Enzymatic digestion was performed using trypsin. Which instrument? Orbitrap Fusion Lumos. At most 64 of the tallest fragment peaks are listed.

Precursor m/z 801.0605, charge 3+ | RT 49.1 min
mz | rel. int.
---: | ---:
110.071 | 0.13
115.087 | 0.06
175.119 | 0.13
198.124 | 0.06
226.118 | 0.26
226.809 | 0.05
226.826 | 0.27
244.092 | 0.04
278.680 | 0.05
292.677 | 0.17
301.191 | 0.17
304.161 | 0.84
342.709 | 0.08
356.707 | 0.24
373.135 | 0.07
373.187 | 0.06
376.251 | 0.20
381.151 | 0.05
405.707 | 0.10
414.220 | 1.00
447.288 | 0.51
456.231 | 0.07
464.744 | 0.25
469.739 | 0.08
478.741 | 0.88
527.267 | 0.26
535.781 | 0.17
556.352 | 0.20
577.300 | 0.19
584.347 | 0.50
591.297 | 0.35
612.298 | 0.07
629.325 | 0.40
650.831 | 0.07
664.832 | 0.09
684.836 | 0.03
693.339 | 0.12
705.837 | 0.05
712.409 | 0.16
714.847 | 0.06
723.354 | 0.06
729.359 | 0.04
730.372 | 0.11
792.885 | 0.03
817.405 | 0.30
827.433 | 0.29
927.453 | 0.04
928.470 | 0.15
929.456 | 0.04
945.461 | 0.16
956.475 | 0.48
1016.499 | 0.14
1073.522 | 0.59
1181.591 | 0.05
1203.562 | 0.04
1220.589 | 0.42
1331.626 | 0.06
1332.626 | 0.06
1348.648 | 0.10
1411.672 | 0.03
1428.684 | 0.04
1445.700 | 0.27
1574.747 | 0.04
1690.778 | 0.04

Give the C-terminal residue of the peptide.
Arginine (R)

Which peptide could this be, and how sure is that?
[TMTpro]-AAHQDEPQFGAQSTPLDER 99%

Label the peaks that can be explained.
m/z 110.071: H immonium
m/z 175.119: y1
m/z 198.124: int. PQ-CO
m/z 226.118: int. PQ
m/z 244.092: int. QD
m/z 292.677: b3²⁺
m/z 304.161: y2
m/z 356.707: b4²⁺
m/z 373.135: int. QDE
m/z 373.187: int. PQF
m/z 376.251: b1
m/z 381.151: int. HQD
m/z 405.707: b5-NH3²⁺
m/z 414.220: b5²⁺
m/z 447.288: b2
m/z 469.739: b6-H2O²⁺
m/z 478.741: b6²⁺
m/z 527.267: b7²⁺
m/z 556.352: a3
m/z 584.347: b3
m/z 591.297: b8²⁺
m/z 612.298: y5-NH3
m/z 629.325: y5
m/z 664.832: b9²⁺
m/z 693.339: b10²⁺
m/z 712.409: b4
m/z 714.847: y13-NH3²⁺
m/z 723.354: y13²⁺
m/z 730.372: y6
m/z 792.885: b12²⁺
m/z 817.405: y7
m/z 827.433: b5
m/z 927.453: y8-H2O
m/z 945.461: y8
m/z 956.475: b6
m/z 1016.499: y9
m/z 1073.522: y10
m/z 1181.591: b8
m/z 1203.562: y11-NH3
m/z 1220.589: y11
m/z 1331.626: y12-NH3
m/z 1332.626: y12-NH3 isotope
m/z 1348.648: y12
m/z 1428.684: y13-NH3
m/z 1445.700: y13
m/z 1574.747: y14

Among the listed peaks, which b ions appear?
b1, b2, b3, b4, b5, b6, b7, b8, b9, b10 and b12.

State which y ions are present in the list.
y1, y2, y5, y6, y7, y8, y9, y10, y11, y12, y13 and y14.